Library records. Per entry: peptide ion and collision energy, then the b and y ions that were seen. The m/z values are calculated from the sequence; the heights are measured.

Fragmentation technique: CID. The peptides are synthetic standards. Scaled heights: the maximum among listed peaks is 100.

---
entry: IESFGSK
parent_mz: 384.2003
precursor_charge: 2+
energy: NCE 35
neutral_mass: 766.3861
mzs: [147.113,234.145,243.134,263.137,291.166,327.658,330.166,438.235,477.234,525.267,534.256,621.288,654.309]
intensities: [1,2,40,1,2,1,2,3,1,100,1,1,23]
label: ["y1","y2","b2","y5^2","y3","y6^2","b3","y4","b4","y5","b5","b6","y6"]

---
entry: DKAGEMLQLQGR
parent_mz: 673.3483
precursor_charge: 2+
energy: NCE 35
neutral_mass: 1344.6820
mzs: [232.140,244.129,315.166,360.199,372.188,373.181,423.237,437.210,473.283,493.752,501.230,516.269,557.782,586.292,601.342,615.835,632.271,714.426,745.355,845.466,873.413,974.509,986.498,1031.530,1102.567,1114.556,1171.578]
intensities: [10,8,11,13,2,3,1,3,41,4,24,6,5,7,34,65,16,48,24,61,22,14,16,70,100,13,2]
label: ["y2","b2","b3","y3","b4","b7^2","y7^2","b8^2","y4","b9^2","b5","y9^2","b10^2","b11^2","y5","y11^2","b6","y6","b7","y7","b8","y8","b9","y9","y10","b10","b11"]

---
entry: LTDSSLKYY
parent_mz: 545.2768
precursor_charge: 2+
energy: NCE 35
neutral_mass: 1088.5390
mzs: [182.081,215.139,330.166,337.181,345.145,373.208,417.198,438.211,454.740,473.239,488.735,504.230,586.324,617.314,673.356,745.409,760.388,875.415,908.472,976.462]
intensities: [25,29,8,1,47,1,10,1,8,25,3,8,24,18,24,35,26,100,67,15]
label: ["y1","b2","b3","y5^2","y2","b7^2","b4","y7^2","b8^2","y3","y8^2","b5","y4","b6","y5","b7","y6","y7","b8","y8"]

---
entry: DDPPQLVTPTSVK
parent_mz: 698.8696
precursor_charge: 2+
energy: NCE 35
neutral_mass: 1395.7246
mzs: [231.061,246.181,328.114,333.213,366.219,425.167,434.261,531.314,535.316,553.225,583.843,632.361,641.356,666.309,731.430,765.378,844.514,866.425,963.478,972.572,1064.526,1069.625,1151.558,1166.678,1250.626,1281.705]
intensities: [1,1,1,1,1,1,1,6,2,2,100,25,6,12,6,18,3,5,1,1,1,5,1,1,3,1]
label: ["b2","y2","b3","y3","y7^2","b4","y4","y5","y10^2","b5","y11^2","y6","y12^2","b6","y7","b7","y8","b8","b9","y9","b10","y10","b11","y11","b12","y12"]

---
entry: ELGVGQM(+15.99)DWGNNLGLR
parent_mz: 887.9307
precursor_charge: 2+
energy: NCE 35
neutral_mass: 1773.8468
mzs: [288.203,300.155,345.224,399.224,456.245,458.309,465.251,572.352,584.304,596.282,660.312,686.394,688.822,731.339,738.357,743.416,766.867,823.409,846.366,929.495,1032.446,1044.522,1089.467,1191.557,1203.510,1317.553,1319.616,1376.638,1430.637,1475.706,1487.658,1532.727,1600.742]
intensities: [3,1,27,3,1,13,1,19,3,3,5,15,30,4,24,78,100,6,18,41,11,37,3,37,3,3,9,47,8,1,1,3,6]
label: ["y2","b3","y3","b4","b5","y4","y8^2","y5","b6","y10^2","y11^2","y6","y12^2","b7","y13^2","y7","y14^2","y15^2","b8","y8","b9","y9","b10","y10","b11","b12","y11","y12","b13","y13","b14","y14","b15"]

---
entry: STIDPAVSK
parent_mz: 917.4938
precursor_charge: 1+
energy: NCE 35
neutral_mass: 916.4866
mzs: [302.171,333.213,404.250,417.198,501.303,514.251,585.288,616.330,684.356,729.414,771.388,830.462]
intensities: [1,5,1,2,100,1,7,6,29,3,9,1]
label: ["b3","y3","y4","b4","y5","b5","b6","y6","b7","y7","b8","y8"]

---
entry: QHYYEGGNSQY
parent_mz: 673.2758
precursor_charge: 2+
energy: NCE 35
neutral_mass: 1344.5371
mzs: [266.125,310.140,361.151,397.172,418.172,429.188,475.194,511.215,518.710,568.236,582.739,592.251,609.247,625.258,721.294,754.300,778.315,835.337,917.364,949.380,1036.412,1080.427,1164.470,1217.486]
intensities: [3,8,1,8,1,7,11,1,27,10,100,18,2,24,24,15,8,9,4,20,20,3,7,1]
label: ["b2","y2","b5^2","y3","b7^2","b3","b8^2","y4","b9^2","y5","b10^2","b4","y10^2","y6","b5","y7","b6","b7","y8","b8","b9","y9","b10","y10"]